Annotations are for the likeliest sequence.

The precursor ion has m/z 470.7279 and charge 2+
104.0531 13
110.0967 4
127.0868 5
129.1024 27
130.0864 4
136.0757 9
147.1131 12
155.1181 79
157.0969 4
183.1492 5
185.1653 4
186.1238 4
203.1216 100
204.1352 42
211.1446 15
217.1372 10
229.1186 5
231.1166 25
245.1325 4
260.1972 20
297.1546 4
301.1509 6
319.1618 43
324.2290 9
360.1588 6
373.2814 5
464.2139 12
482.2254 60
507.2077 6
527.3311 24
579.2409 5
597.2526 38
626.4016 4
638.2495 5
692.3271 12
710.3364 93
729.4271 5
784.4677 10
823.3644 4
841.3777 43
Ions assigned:
y1 147.1131
y2 204.1352
y3 319.1618
y4 482.2254
y5 597.2526
y6 710.3364
y7 841.3777
b2 231.1166
y1-H2O 129.1024
y1-NH3 130.0864
y2-H2O 186.1238
y3-H2O 301.1509
y4-H2O 464.2139
y5-H2O 579.2409
y6-H2O 692.3271
y7-H2O 823.3644
a2 203.1216
int ML-CO 217.1372
int LD 229.1186
int ML 245.1325
int MLD 360.1588
int LDYD 507.2077
immonium M 104.0531
immonium Y 136.0757
Candidates, best first:
- VMLDYDGK	99%
Modified residues: none
Molecular formula: C41H65N9O14S
Precursor error: +4.3 ppm
Bond coverage: 7 of 7
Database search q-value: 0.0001
Observed mass: 939.441 Da
Order taken from the database: none

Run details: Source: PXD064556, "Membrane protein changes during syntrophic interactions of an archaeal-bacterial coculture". Species in the dataset: Nitratidesulfovibrio vulgaris str. Hildenborough and Methanococcus maripaludis S2. Recorded for this sample: treatment: monoculture; material: whole cells; medium: CCMA medium, anaerobic, 37 °C; time: stationary phase. Cleaved with trypsin. Setup: Orbitrap Exploris 480, HCD.